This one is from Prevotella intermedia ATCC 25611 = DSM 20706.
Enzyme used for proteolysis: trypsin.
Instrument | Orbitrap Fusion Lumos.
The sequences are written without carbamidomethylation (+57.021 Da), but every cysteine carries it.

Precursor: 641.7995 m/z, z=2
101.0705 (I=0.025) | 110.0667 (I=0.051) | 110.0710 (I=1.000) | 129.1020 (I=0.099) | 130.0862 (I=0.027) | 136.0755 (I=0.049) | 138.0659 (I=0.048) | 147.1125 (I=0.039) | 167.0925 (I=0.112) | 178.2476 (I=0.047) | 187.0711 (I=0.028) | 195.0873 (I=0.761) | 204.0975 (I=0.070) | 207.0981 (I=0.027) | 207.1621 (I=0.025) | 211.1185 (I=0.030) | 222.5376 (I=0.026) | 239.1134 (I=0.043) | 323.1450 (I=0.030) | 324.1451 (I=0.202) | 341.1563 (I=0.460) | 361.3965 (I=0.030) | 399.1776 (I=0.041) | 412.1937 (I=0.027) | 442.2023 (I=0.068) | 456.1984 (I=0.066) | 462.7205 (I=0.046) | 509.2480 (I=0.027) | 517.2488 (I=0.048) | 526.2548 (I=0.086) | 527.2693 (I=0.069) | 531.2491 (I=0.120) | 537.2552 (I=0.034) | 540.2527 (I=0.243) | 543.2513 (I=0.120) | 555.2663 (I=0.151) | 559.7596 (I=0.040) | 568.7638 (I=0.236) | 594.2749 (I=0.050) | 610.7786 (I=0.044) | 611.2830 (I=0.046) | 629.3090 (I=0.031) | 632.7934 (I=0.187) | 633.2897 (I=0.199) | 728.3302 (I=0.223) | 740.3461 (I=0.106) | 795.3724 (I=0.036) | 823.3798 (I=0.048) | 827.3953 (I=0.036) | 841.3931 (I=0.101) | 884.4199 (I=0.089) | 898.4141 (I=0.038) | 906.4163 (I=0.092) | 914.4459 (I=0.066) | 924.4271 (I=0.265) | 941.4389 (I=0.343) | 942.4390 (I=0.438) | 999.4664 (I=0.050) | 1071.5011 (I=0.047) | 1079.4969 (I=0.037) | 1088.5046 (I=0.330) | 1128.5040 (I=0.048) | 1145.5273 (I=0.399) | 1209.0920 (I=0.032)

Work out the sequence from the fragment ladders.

The 2+ precursor at m/z 641.7995 corresponds to a neutral mass of 1281.584 Da.

Start at 19.018 (water plus a proton) and follow the y series from the C-terminus:
y2 204.0975: +185.0797 = a gap that could be A + N, or G + Q
y3 341.1563: +137.0588 = H
y4 442.2023: +101.0460 = T
y5 543.2513: +101.0490 = T
y7 728.3302: +185.0789 = a gap that could be A + N, or G + Q
y8 827.3953: +99.0651 = V
y9 884.4199: +57.0246 = G
y10 941.4389: +57.0190 = G
y11 1088.5046: +147.0657 = F
y12 1145.5273: +57.0227 = G
Beyond the last y ion, up to the whole peptide (MH+): 137.06 = H

Stepping through the b ions from the N-terminus, beginning from a proton (1.007):
b2 195.0873: +194.0800 = a gap that could be G + H
b4 399.1776: +204.0903 = a gap that could be F + G
b5 456.1984: +57.0208 = G
b6 555.2663: +99.0679 = V
b8 740.3461: +185.0798 = a gap that could be A + N, or G + Q
b9 841.3931: +101.0470 = T
b10 942.4390: +101.0459 = T
b11 1079.4969: +137.0579 = H
Subtract the last b ion from the whole peptide (MH+, less water): 185.08 = a gap that could be A + N, or G + Q

Result: HGFGGV<gap 185.0798>TTH<gap 185.0797>, incomplete where a mass is shown.

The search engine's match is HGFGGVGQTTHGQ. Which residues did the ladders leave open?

GQ weighs 185.080, for the gap of 185.0798.
GQ weighs 185.080, for the gap of 185.0797.
The whole peptide comes to 1281.585 Da, against 1281.584 measured.

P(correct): 99%
Interpreted peaks: 101.0705 Q immonium | 110.0710 H immonium | 167.0925 a2 | 187.0711 y2-NH3 | 195.0873 b2 | 204.0975 y2 | 211.1185 internal-TH-CO | 239.1134 internal-TH | 323.1450 y3-H2O | 324.1451 b3-H2O | 341.1563 y3 | 399.1776 b4 | 412.1937 b9-H2O 2+ | 442.2023 y4 | 456.1984 b5 | 462.7205 b10-H2O 2+ | 527.2693 a6 | 531.2491 b11-H2O 2+ | 537.2552 b6-H2O | 540.2527 b11 2+ | 543.2513 y5 | 555.2663 b6 | 559.7596 b12-H2O 2+ | 568.7638 b12 2+ | 594.2749 b7-H2O | 632.7934 p-H2O 2+ | 633.2897 p-NH3 2+ | 728.3302 y7 | 740.3461 b8 | 823.3798 b9-H2O | 827.3953 y8 | 841.3931 b9 | 884.4199 y9 | 914.4459 a10 | 924.4271 b10-H2O | 941.4389 y10 | 942.4390 b10 | 1079.4969 b11 | 1088.5046 y11 | 1128.5040 y12-NH3 | 1145.5273 y12